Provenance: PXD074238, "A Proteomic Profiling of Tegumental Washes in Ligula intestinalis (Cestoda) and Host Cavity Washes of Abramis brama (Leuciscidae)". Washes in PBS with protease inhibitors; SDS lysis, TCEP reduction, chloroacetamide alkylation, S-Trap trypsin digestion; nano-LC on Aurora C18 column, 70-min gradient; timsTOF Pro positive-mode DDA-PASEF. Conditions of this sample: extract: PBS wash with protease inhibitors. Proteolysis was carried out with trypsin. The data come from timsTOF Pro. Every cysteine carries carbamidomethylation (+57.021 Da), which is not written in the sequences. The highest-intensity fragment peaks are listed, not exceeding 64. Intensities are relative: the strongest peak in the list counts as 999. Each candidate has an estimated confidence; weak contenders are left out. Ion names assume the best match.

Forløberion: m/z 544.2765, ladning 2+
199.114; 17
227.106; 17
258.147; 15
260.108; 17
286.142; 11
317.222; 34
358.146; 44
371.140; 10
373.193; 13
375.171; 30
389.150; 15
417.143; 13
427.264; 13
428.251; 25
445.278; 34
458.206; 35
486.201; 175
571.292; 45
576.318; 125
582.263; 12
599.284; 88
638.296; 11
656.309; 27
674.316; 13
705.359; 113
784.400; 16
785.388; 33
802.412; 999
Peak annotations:
  317.222 y3
  445.278 y4
  576.318 y5
  705.359 y6
  802.412 y7
  286.142 b3
  427.264 y4-H2O
  428.251 y4-NH3
  784.400 y7-H2O
  785.388 y7-NH3
  258.147 a3
  260.108 int MQ
  358.146 int PEM
  371.140 int EMQ-H2O
  373.193 int MQI
  389.150 int EMQ
  486.201 int PEMQ
  599.284 int PEMQI
  656.309 int PEMQIG
Candidate peptides:
1) DGIPEMQIGK	very high
Modifications: none
Matched intensity: 90%
Backbone bonds with an ion: 5 of 9
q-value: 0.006
Precursor neutral mass: 1086.538 Da
Residues whose order the peaks leave open: D1-I3, I8-K10